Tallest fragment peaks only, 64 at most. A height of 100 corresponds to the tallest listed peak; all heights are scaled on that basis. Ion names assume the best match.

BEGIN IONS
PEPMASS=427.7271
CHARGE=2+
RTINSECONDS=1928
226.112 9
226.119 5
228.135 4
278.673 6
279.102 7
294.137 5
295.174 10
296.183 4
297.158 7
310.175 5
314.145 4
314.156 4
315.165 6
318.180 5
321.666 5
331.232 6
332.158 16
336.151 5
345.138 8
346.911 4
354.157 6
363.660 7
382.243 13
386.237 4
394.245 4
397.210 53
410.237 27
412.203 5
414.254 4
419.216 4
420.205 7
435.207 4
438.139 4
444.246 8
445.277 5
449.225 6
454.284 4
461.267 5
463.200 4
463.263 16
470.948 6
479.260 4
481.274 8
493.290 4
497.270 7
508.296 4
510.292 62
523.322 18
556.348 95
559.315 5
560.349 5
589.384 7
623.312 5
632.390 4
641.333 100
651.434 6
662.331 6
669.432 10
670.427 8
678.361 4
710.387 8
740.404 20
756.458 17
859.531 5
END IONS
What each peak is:
m/z 310.175: y2
m/z 397.210: y3
m/z 419.216: parent-NH3++
m/z 510.292: y4
m/z 623.312: y5-H2O
m/z 641.333: y5
m/z 740.404: y6
Sequence: GGVMISYK
Confidence in the match: very high
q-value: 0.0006 | Precursor neutral mass: 853.440 Da | Order taken from the database: Y7-K8

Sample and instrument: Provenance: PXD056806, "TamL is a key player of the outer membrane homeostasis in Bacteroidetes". Source species: Flavobacterium johnsoniae. Recorded for this sample: medium: CYE medium. Digestion protease: trypsin. Mass spectrometer: timsTOF Pro.